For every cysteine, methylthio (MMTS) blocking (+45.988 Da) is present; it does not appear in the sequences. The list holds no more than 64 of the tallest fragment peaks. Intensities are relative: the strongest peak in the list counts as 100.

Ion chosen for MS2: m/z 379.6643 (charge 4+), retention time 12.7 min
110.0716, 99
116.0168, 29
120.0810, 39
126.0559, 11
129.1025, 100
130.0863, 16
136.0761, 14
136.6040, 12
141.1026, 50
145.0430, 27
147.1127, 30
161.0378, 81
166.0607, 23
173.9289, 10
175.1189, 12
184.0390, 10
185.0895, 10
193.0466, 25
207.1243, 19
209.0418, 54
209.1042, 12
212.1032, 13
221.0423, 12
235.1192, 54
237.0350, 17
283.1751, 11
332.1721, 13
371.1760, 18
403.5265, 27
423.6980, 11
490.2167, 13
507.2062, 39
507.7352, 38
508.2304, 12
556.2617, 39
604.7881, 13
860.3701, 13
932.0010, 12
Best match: SCAPPHQNKPNCK (99%)
Mass error: +2.0 ppm; Explained intensity: 50%; Species: Diaphorina citri
Identified fragments:
mz,ion
129.1025,y1-H2O
110.0716,H immonium
209.0418,a2
556.2617,y9²⁺
507.2062,y4
507.7352,y8²⁺
147.1127,y1
403.5265,y10³⁺
371.1760,y9³⁺
237.0350,b2
130.0863,y1-NH3
604.7881,y10²⁺
860.3701,y7-NH3
332.1721,int. PPH

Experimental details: Sample from Diaphorina citri. Digestion: trypsin. For these measurements the instrument was Q Exactive.